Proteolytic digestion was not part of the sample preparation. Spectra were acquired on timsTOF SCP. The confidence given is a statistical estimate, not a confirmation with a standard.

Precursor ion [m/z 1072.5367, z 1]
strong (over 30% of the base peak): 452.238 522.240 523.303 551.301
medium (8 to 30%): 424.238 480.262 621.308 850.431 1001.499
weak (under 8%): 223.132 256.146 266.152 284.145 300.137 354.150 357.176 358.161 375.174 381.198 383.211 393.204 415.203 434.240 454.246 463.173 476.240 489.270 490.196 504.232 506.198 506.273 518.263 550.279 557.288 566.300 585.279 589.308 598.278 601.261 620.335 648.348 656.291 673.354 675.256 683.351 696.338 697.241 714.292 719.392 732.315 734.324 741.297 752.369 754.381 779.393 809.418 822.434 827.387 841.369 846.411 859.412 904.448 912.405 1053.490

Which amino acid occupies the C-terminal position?
Phenylalanine (F)

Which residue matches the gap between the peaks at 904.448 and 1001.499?
The gap equals 97.051 and corresponds to proline (P), which has a residue mass of 97.053.

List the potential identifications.
APPWVPAMGF (prob. 99%)

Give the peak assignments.
y3 354.150
y5 522.240
y6 621.308
y8 904.448
y9 1001.499
b3 266.152
b4 452.238
b5 551.301
b6 648.348
b7 719.392
b8 850.431
a4 424.238
a5 523.303
a8 822.434
int. PW-28 256.146
int. PW 284.145
int. PAM 300.137
int. PPW 381.198
int. PWV 383.211
int. WVPA 454.246
int. PPWV 480.262